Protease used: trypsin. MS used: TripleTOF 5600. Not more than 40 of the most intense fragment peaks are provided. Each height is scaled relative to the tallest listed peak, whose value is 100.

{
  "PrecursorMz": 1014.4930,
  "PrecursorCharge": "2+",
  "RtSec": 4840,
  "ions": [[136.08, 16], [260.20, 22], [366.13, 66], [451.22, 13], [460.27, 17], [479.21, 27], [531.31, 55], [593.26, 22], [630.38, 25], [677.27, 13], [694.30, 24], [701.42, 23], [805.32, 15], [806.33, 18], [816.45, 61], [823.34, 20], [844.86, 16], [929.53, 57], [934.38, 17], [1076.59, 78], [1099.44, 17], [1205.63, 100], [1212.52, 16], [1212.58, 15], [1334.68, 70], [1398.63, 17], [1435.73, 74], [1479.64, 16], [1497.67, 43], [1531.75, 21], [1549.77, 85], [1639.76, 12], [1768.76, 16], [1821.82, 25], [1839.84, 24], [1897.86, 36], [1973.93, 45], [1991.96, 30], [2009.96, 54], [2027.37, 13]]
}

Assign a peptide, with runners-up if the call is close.
* SDYLNTEEFIDAVAAELK, 99%

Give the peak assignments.
m/z 136.08: Imm-Y
m/z 260.20: y2
m/z 366.13: b3
m/z 451.22: a4
m/z 460.27: y4
m/z 479.21: b4
m/z 531.31: y5
m/z 593.26: b5
m/z 630.38: y6
m/z 677.27: b6-NH3
m/z 694.30: b6
m/z 701.42: y7
m/z 806.33: b7-NH3
m/z 816.45: y8
m/z 823.34: b7
m/z 929.53: y9
m/z 934.38: b8-H2O
m/z 1076.59: y10
m/z 1099.44: b9
m/z 1205.63: y11
m/z 1334.68: y12
m/z 1398.63: b12
m/z 1435.73: y13
m/z 1479.64: b13-H2O
m/z 1497.67: b13
m/z 1531.75: y14-H2O
m/z 1549.77: y14
m/z 1639.76: b15
m/z 1768.76: b16

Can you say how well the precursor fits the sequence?
Calc. m/z 1014.4940, error -1.0 ppm.

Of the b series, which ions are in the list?
b3, b4, b5, b6, b7, b9, b12, b13, b15 and b16.

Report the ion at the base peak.
m/z 1205.63 = y11; the last 11 residues (EFIDAVAAELK), charge 1+.

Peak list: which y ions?
y2, y4, y5, y6, y7, y8, y9, y10, y11, y12, y13 and y14.